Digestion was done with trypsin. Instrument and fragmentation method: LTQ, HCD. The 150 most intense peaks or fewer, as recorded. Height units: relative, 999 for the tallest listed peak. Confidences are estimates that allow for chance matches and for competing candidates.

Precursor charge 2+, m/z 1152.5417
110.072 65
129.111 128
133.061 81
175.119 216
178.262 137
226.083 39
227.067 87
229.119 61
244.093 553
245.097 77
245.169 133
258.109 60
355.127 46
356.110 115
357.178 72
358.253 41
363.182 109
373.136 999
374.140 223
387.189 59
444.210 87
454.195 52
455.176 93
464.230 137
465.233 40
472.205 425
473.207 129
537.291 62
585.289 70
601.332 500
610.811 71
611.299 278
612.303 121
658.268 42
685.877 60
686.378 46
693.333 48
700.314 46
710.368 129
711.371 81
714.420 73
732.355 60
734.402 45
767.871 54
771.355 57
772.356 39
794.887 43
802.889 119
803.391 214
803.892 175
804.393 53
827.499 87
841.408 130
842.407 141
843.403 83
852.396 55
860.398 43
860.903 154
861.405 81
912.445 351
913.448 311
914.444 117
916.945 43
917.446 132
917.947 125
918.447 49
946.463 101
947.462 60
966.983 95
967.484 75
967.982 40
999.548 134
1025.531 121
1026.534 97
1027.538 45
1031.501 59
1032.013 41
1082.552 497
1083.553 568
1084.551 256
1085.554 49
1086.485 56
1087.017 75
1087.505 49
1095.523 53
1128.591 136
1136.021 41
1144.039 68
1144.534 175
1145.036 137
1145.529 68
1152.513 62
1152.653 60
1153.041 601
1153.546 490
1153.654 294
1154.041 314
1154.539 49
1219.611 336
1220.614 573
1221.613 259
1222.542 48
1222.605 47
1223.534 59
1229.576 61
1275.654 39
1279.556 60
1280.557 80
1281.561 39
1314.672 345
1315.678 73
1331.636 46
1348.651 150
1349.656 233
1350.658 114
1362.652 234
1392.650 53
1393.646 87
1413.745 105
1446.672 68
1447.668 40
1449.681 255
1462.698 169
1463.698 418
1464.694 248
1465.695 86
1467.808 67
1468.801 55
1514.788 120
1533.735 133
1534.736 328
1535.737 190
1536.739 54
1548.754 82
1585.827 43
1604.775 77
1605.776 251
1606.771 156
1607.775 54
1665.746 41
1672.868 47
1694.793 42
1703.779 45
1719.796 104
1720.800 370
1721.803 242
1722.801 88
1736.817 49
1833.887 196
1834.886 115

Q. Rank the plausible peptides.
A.
#1 DQEVIDAANEHGIAMVFTGMR, secure

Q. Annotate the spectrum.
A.
mz,ion
110.072,immonium H
175.119,y1
226.083,b2-H2O
227.067,b2-NH3
229.119,int EV
244.093,b2
245.097,b2 isotope
258.109,int QE
355.127,b3-H2O
356.110,b3-NH3
357.178,int QEV
363.182,y3
373.136,b3
374.140,b3 isotope
444.210,a4
454.195,b4-H2O
455.176,b4-NH3
464.230,y4
465.233,y4 isotope
472.205,b4
473.207,b4 isotope
585.289,b5
611.299,y5
612.303,y5 isotope
700.314,b6
710.368,y6
711.371,y6 isotope
771.355,b7
772.356,b7 isotope
802.889,y15++
803.391,y15++ isotope
803.892,y15++ 2nd isotope
804.393,y15++ 3rd isotope
841.408,y7
842.407,y7 isotope
843.403,y7 2nd isotope
860.398,y16++
912.445,y8
913.448,y8 isotope
914.444,y8 2nd isotope
916.945,y17++
1025.531,y9
1026.534,y9 isotope
1027.538,y9 2nd isotope
1082.552,y10
1083.553,y10 isotope
1084.551,y10 2nd isotope
1085.554,y10 3rd isotope
1144.039,precursor-NH3++
1144.534,precursor-NH3++ isotope
1145.036,precursor-NH3++ 2nd isotope
1145.529,precursor-NH3++ 3rd isotope
1219.611,y11
1222.542,b11
1279.556,b12
1280.557,b12 isotope
1281.561,b12 2nd isotope
1331.636,y12-NH3
1348.651,y12
1349.656,y12 isotope
1350.658,y12 2nd isotope
1392.650,b13
1393.646,b13 isotope
1462.698,y13
1533.735,y14
1604.775,y15
1719.796,y16

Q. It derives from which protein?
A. Bifunctional purine biosynthesis protein PurH (purH, Q2K2T6), residues 514 to 534.

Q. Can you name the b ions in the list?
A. b2, b3, b4, b5, b6, b7, b11, b12 and b13.